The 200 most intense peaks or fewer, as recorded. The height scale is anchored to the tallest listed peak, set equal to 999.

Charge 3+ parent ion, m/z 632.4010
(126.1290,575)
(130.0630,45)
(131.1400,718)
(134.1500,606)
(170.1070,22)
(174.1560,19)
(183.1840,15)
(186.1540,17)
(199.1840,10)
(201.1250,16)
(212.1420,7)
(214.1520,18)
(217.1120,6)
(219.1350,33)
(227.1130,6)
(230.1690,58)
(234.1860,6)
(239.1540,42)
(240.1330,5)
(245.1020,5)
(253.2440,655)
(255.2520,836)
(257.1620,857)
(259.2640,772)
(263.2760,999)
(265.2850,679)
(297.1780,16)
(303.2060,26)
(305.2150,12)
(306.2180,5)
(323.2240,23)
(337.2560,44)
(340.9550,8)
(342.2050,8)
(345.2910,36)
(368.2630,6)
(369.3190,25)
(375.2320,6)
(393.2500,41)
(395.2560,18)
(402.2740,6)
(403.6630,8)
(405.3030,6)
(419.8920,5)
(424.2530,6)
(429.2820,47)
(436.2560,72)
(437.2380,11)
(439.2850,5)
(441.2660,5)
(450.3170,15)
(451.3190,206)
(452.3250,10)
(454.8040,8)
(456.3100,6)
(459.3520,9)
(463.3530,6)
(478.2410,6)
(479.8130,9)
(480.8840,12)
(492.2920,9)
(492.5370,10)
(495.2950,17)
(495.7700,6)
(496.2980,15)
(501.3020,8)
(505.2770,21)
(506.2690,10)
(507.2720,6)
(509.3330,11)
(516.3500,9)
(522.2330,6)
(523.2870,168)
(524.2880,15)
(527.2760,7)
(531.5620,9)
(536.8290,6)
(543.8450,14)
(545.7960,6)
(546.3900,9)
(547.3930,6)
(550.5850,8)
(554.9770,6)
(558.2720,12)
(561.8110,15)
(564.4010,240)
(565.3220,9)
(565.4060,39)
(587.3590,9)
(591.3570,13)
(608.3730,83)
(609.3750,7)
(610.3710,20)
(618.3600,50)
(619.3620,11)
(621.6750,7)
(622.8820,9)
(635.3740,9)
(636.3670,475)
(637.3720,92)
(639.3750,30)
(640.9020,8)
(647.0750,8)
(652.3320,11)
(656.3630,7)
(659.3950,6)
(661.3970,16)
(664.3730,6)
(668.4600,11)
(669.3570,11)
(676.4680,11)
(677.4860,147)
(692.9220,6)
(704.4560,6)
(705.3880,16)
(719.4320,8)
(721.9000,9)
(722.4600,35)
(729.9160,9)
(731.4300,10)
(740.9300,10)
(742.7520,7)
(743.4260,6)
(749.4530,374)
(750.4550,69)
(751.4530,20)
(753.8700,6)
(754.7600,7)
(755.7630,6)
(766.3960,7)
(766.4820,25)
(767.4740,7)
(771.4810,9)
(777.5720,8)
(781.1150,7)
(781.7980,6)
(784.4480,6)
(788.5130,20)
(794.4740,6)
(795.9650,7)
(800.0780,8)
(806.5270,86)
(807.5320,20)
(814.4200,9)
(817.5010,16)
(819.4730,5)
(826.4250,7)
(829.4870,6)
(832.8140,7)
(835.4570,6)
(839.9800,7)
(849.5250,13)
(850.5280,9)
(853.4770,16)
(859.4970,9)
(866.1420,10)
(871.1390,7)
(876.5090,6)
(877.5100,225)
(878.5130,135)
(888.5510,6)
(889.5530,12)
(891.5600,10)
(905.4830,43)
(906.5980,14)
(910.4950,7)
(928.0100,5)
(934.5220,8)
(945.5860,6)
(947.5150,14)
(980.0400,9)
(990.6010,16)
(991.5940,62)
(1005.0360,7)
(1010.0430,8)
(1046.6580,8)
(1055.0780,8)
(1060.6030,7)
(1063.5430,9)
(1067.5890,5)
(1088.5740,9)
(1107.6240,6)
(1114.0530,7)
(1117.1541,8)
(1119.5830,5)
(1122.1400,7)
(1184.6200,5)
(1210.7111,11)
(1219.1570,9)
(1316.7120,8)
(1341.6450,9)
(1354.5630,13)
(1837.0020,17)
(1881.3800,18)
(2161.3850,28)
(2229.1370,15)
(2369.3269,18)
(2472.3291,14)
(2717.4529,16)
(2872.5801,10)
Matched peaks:
131.1400,reporter
134.1500,reporter
126.1290,reporter
636.3670,b3
749.4530,b4
564.4010,y2
877.5100,b5
451.3190,y1
523.2870,b2
677.4860,y3
878.5130,b5 isotope
637.3720,b3 isotope
806.5270,y4
608.3730,a3
436.2560,b1
750.4550,b4 isotope
618.3600,b3-H2O
565.4060,y2 isotope
505.2770,b2-H2O
751.4530,b4 2nd isotope
788.5130,y4-H2O
807.5320,y4 isotope
395.2560,y4-NH3²⁺
495.2950,a2
990.6010,b6
524.2880,b2 isotope
305.2150,whole tag
619.3620,b3-H2O isotope
452.3250,y1 isotope
546.3900,y2-H2O
859.4970,b5-H2O
609.3750,a3 isotope
547.3930,y2-H2O isotope
306.2180,whole tag isotope
What it could be:
1. (tmtpro)-MSLLQLVEILK(tmtpro)	confident, 99%
PTMs: a TMTpro tag on the N-terminus and a TMTpro tag on K11
Molecular formula: C75[13C]14H157N15[15N]4O22S
Monoisotopic mass: 1894.1822 Da
Explained intensity: 40%
Protein match: Unconventional myosin-Ic (Myo1c, A0A8C2M4C8)
Stretches of unproven order: none

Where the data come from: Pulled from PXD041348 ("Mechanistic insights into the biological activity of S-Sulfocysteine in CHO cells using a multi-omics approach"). Sample source (organism): Cricetulus griseus. Sample conditions: run type: fraction series; strain: CHO-K1 GS; material: cells; extract: tryptic peptides, high pH reversed-phase fraction; fraction: fraction 4. Cleavage enzyme: trypsin. Acquired on timsTOF Pro.